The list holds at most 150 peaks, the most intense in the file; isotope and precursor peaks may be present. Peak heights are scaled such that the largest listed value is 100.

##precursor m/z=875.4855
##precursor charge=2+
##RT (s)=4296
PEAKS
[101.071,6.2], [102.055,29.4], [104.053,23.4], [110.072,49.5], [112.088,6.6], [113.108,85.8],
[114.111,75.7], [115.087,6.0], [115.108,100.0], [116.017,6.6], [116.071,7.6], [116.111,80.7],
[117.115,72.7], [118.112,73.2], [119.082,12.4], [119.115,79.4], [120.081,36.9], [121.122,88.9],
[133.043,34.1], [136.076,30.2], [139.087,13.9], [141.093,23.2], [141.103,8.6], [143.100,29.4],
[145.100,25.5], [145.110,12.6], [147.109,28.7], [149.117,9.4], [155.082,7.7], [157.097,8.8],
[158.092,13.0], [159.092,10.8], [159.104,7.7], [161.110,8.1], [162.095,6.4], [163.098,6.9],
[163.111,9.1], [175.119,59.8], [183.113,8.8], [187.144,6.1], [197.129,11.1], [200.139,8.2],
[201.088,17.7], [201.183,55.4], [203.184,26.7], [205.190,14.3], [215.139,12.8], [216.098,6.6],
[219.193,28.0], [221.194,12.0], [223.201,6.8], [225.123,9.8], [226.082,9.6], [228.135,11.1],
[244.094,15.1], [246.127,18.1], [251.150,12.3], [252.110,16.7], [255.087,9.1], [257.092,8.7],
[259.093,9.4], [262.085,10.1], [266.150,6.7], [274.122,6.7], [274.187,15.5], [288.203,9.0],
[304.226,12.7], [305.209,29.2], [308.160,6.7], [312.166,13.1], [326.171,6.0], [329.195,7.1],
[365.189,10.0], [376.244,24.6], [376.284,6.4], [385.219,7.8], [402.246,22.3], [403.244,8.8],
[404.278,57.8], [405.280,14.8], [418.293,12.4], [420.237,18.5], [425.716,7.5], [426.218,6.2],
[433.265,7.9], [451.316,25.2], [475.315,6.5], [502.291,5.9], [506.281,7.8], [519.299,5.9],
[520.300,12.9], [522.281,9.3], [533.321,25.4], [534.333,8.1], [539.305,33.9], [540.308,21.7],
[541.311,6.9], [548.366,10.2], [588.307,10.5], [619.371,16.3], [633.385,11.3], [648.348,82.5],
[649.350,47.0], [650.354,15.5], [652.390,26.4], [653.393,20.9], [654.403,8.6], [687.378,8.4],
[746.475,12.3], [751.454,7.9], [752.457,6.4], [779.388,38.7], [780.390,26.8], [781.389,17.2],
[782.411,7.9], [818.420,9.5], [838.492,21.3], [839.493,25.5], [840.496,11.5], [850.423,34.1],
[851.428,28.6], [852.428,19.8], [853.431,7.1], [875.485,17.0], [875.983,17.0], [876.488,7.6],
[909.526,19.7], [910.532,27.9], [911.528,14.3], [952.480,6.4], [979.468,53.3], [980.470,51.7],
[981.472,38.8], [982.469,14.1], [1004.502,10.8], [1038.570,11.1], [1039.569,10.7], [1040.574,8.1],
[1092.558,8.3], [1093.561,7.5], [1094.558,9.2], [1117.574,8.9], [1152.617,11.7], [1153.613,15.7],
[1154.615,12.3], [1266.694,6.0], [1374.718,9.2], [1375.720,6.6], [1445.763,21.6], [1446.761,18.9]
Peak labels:
175.119	y1
329.195	y3
588.307	y6
687.378	y7
818.420	y8
1004.502	y9
1117.574	y10
1374.718	y13
376.244	b1
433.265	b2
520.300	b3
633.385	b4
746.475	b5
158.092	y1-NH3
312.166	y3-NH3
502.291	b3-H2O
875.485	p(2+)
104.053	imm M
112.088	imm R-NH3
159.092	imm W
113.108	tag reporter
114.111	tag reporter
115.108	tag reporter
116.111	tag reporter
117.115	tag reporter
118.112	tag reporter
119.115	tag reporter
121.122	tag reporter
875.983	p(2+)+i
876.488	p(2+)+2i
1375.720	y13+i
Shortlist:
1. (+304.21)-AGSLLWMVATSPGR (good)
Chemical formula: C71[13C]7H128N21[15N]O21S; Error: +0.8 ppm; Share of listed intensity explained: 32%; Bond coverage: 10 of 13; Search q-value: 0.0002; Measured neutral mass: 1748.956 Da; Order not shown by the fragments: A9-S11, P12-G13

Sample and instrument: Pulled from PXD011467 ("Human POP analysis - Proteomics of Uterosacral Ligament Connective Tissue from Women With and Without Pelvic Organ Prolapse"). The origin of the sample is Homo sapiens. The sample: material: uterosacral ligament connective tissue. The proteins were cleaved with trypsin. The mass spectrometer was Q Exactive.